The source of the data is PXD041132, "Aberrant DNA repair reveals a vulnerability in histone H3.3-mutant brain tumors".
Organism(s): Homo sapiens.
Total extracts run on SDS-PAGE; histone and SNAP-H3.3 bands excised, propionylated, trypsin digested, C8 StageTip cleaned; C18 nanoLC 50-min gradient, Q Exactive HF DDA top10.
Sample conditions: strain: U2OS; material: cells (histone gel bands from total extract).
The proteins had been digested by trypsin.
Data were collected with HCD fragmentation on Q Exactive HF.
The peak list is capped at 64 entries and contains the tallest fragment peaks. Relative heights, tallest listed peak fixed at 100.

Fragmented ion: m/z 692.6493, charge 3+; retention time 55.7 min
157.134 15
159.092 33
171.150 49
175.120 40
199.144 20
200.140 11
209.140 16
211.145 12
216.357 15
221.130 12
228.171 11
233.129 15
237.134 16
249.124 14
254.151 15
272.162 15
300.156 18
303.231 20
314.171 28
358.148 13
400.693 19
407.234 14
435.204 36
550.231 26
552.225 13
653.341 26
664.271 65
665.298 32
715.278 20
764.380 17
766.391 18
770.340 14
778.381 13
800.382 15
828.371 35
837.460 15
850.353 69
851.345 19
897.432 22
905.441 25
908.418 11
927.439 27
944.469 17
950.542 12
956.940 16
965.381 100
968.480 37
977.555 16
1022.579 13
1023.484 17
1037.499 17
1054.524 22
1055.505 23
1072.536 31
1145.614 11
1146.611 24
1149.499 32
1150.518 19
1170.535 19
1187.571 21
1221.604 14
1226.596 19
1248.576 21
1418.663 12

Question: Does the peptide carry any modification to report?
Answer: Yes, the peptide has propionylation on K9.

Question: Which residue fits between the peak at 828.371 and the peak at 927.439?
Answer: The spacing of 99.068 matches valine (V), whose residue mass is 99.068.

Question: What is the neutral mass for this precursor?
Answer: By the relation M = (m/z − 1.00728) × 3, M is 2074.926 Da.

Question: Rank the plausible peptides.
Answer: YPMEHGIVK(+56.03)DWNDMER
Est. probability: 90%
Also possible: none found

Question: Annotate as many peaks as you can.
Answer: 159.092 Imm-W, 175.120 y1+, 233.129 a2+, 272.162 int(K(+56.03)D-CO), 300.156 int(K(+56.03)D), 358.148 b6++, 435.204 y3+, 550.231 y4+, 552.225 int(PMEHG), 664.271 y5+, 715.278 b6+, 778.381 y12++, 800.382 a7+, 828.371 b7+, 850.353 y6+, 908.418 y14++, 927.439 b8+, 956.940 y15++, 965.381 y7+, 1149.499 y8+, 1226.596 b10+, 1248.576 y9+, 1418.663 y11+